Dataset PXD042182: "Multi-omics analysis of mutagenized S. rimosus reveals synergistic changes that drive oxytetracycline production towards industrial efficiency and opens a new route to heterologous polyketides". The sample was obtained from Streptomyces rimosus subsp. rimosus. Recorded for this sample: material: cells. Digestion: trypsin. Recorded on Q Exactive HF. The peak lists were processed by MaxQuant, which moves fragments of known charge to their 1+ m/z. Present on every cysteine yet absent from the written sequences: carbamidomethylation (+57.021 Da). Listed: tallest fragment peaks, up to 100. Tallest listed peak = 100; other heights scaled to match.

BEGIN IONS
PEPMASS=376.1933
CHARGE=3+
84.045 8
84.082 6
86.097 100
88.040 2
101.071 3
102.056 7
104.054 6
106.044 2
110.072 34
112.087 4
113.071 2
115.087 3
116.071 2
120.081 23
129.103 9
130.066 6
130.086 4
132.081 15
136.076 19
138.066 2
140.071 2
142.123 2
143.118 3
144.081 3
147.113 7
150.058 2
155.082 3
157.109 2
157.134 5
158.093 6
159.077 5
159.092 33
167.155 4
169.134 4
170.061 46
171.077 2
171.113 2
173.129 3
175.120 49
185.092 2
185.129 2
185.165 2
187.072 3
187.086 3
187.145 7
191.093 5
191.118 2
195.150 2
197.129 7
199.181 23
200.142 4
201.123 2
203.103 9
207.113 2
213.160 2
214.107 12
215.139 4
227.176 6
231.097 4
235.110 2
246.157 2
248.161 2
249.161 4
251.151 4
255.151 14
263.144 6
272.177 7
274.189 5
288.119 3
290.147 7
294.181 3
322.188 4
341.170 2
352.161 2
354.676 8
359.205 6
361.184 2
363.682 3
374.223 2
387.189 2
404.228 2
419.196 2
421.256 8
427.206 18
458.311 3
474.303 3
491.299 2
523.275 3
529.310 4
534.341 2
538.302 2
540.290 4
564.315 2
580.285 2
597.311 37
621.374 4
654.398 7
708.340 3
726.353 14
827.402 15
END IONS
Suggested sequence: WLTEGLHDR
Assignment confidence: almost certain
Alternative assignments: none found
Explained intensity: 55% | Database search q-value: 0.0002 | Taxon: Streptomyces rimosus | Order not fixed by the main ion series: W1-L2
Peaks accounted for: 175.120 y1, 290.147 y2, 427.206 y3, 214.107 y3^2, 540.290 y4, 597.311 y5, 726.353 y6, 363.682 y6^2, 827.402 y7, 157.109 y1-H2O, 158.093 y1-NH3, 580.285 y5-NH3, 708.340 y6-H2O, 354.676 y6-H2O^2, 272.177 a2, 143.118 GL-CO internal, 159.077 EG-CO internal, 171.113 GL internal, 187.072 EG internal, 187.145 LT-CO internal, 197.129 LT-H2O internal, 203.103 TE-CO internal, 215.139 LT internal, 231.097 TE internal, 251.151 LH internal, 288.119 TEG internal, 84.045 imm. E-H2O, 86.097 imm. L/I, 88.040 imm. D, 102.056 imm. E, 110.072 imm. H, 112.087 imm. R-NH3, 159.092 imm. W